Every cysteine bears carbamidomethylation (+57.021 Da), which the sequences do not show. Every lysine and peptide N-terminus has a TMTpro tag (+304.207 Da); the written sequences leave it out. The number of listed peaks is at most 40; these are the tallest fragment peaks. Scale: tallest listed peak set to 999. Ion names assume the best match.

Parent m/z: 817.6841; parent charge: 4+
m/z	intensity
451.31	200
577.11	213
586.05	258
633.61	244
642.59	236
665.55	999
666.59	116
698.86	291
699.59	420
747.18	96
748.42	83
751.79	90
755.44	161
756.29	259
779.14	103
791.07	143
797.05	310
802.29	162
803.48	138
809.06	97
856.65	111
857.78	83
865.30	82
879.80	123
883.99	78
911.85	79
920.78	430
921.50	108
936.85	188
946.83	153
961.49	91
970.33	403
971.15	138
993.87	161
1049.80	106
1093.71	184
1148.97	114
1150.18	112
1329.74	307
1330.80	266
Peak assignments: {"y11++": 665.55, "b14++": 920.78, "b15++": 970.33, "y11": 1329.74, "y11 13C": 1330.80, "b8++": 586.05, "b9++": 642.59, "y3": 451.31, "y16++": 936.85, "b6": 946.83, "y15++": 879.80, "b13++": 856.65, "y24+++": 921.50, "y18++": 1049.80, "y13++": 779.14, "b14-H2O++": 911.85}
Matches:
#1 TTPLQTHSIIISDQVPSDQDAHQYLR (0.90)
Molecular formula: C136[13C]7H228N38[15N]2O47
Theoretical neutral mass: 3266.6856 Da
Error: +6.6 ppm
From protein: Testis-specific Y-encoded-like protein 1 (TSPYL1, Q9H0U9)
Organism: Homo sapiens
Neutral mass: 3266.707 Da

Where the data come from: The sample was taken from Homo sapiens. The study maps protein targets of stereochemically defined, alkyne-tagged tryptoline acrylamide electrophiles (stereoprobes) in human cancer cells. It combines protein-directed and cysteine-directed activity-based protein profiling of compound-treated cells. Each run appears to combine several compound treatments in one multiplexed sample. Experimental condition: strain: Ramos; material: cells. Proteins were cut into peptides with trypsin. Fragmentation mode: CID. Expect fragment mass errors of up to 0.5 m/z.